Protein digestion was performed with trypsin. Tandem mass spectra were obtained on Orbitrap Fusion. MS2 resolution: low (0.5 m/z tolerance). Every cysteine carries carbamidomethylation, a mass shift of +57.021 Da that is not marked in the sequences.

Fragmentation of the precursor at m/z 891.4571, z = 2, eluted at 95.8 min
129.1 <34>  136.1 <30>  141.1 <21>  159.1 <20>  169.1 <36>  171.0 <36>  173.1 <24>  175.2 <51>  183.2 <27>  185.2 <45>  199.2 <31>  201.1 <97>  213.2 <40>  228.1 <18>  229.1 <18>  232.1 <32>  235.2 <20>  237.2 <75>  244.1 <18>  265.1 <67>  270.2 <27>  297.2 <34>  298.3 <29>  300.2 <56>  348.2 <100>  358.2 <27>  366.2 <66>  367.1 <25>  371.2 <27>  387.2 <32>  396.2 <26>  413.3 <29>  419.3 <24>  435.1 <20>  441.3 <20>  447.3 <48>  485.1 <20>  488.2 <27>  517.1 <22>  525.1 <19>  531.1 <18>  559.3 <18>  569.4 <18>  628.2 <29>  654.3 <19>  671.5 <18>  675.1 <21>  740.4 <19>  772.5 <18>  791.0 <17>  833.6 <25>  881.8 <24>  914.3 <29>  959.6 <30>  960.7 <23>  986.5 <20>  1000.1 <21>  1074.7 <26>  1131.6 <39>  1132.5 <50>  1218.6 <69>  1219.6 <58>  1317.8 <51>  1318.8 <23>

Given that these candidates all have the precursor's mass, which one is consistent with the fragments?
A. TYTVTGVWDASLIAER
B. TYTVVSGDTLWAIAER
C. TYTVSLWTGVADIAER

B
b and y ions matched in the spectrum: 6 for A, 10 for B and 6 for C.

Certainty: 0.99
Peak annotations: 348.2 [b3-H2O], 237.2 [a2], 1218.6 [y11], 265.1 [b2], 366.2 [b3], 1219.6 [y11 iso1], 1317.8 [y12], 175.2 [y1], 447.3 [b4-H2O], 1131.6 [y10], 136.1 [imm. Y], 959.6 [y8], 488.2 [y4], 358.2 [y3-NH3], 1074.7 [y9], 960.7 [y8 iso1], 1318.8 [y12 iso1], 159.1 [imm. W], 559.3 [y5]